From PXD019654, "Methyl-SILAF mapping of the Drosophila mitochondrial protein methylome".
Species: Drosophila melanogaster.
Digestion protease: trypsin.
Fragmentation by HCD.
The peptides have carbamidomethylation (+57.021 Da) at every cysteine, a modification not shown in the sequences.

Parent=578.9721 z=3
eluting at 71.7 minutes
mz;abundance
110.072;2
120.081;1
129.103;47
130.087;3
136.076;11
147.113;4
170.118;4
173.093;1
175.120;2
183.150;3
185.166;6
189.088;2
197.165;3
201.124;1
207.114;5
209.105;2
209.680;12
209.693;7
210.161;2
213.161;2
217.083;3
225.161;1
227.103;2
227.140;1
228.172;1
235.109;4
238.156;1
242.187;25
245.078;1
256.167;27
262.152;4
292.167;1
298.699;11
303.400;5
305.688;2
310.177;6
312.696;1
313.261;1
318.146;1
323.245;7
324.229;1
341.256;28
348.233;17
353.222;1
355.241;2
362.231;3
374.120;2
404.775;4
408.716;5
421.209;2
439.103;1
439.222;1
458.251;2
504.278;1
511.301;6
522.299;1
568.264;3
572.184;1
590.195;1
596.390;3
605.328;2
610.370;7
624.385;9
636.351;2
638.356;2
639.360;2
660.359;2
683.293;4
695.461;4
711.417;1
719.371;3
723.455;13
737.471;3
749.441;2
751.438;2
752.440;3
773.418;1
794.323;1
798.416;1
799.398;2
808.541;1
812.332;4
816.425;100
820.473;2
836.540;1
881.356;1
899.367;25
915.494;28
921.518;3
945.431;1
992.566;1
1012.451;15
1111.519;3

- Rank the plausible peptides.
  1. RKPEIVISEDEEYK (high, 99%)

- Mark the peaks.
  y(1)-H2O at 129.103, y(1)-NH3 at 130.087, immonium Y at 136.076, y(1) at 147.113, y(2)-H2O at 292.167, y(2) at 310.177, b(5)^2 at 312.696, b(6)-H2O^2 at 353.222, b(6)^2 at 362.231, internal EDE at 374.120, y(3)-H2O at 421.209, y(3) at 439.222, b(4) at 511.301, y(4) at 568.264, a(5) at 596.390, b(5) at 624.385, y(5) at 683.293, a(6) at 695.461, b(6) at 723.455, y(6)-H2O at 794.323, a(7) at 808.541, y(6) at 812.332, b(7) at 836.540, y(7)-H2O at 881.356, y(7) at 899.367, y(8) at 1012.451, y(9) at 1111.519

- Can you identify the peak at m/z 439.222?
  The signal at m/z 439.222 is annotated y(3): the last 3 residues (EYK), charge 1+.

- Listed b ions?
  b4, b5, b6 and b7.